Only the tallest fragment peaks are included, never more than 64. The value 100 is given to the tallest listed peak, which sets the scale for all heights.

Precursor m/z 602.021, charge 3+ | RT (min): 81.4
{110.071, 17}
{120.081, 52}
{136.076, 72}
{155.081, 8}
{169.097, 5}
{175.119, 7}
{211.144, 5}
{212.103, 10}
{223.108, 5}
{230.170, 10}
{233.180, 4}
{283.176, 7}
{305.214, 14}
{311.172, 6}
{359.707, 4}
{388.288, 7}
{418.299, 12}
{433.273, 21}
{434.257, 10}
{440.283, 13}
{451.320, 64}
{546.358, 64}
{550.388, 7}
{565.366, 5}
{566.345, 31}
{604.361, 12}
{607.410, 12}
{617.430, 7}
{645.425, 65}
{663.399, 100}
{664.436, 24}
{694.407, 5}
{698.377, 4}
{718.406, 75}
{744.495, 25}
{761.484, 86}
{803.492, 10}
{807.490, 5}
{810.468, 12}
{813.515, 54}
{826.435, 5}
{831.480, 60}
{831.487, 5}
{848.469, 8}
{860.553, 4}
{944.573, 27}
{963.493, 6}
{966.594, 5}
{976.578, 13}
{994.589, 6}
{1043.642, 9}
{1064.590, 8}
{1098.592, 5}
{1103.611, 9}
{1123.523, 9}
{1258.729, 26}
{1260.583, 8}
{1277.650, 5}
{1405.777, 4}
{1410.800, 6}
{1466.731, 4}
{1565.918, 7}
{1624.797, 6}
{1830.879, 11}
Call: (+304.21)-QLVVSYFPDK(+304.21)
Estimated probability: 99%
Intensity explained: 50%; Bond coverage: 8 of 9; Neutral mass: 1803.041 Da; Order not shown by the fragments: S5-Y6
Assigned peaks:
{110.071, 17} (?)
{120.081, 52} (imm F)
{136.076, 72} (imm Y)
{155.081, 8} (?)
{169.097, 5} (?)
{175.119, 7} (?)
{211.144, 5} (?)
{212.103, 10} (?)
{223.108, 5} (?)
{230.170, 10} (?)
{233.180, 4} (?)
{283.176, 7} (?)
{305.214, 14} (intact tag)
{311.172, 6} (?)
{359.707, 4} (?)
{388.288, 7} (?)
{418.299, 12} (?)
{433.273, 21} (b1)
{434.257, 10} (?)
{440.283, 13} (?)
{451.320, 64} (y1)
{546.358, 64} (b2)
{550.388, 7} (?)
{565.366, 5} (?)
{566.345, 31} (y2)
{604.361, 12} (?)
{607.410, 12} (?)
{617.430, 7} (a3)
{645.425, 65} (b3)
{663.399, 100} (y3)
{664.436, 24} (?)
{694.407, 5} (?)
{698.377, 4} (?)
{718.406, 75} (?)
{744.495, 25} (b4)
{761.484, 86} (?)
{803.492, 10} (?)
{807.490, 5} (?)
{810.468, 12} (y4)
{813.515, 54} (b5-H2O)
{826.435, 5} (?)
{831.480, 60} (?)
{831.487, 5} (?)
{848.469, 8} (?)
{860.553, 4} (?)
{944.573, 27} (?)
{963.493, 6} (?)
{966.594, 5} (a6)
{976.578, 13} (b6-H2O)
{994.589, 6} (b6)
{1043.642, 9} (?)
{1064.590, 8} (?)
{1098.592, 5} (?)
{1103.611, 9} (?)
{1123.523, 9} (?)
{1258.729, 26} (?)
{1260.583, 8} (?)
{1277.650, 5} (?)
{1405.777, 4} (?)
{1410.800, 6} (?)
{1466.731, 4} (?)
{1565.918, 7} (?)
{1624.797, 6} (?)
{1830.879, 11} (?)

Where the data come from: Taxon: Rattus norvegicus. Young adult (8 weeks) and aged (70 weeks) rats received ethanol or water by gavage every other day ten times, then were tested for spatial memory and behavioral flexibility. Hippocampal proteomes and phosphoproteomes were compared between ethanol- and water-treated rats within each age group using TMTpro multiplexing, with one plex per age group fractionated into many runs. Enzyme: trypsin. The instrument used was Q Exactive HF.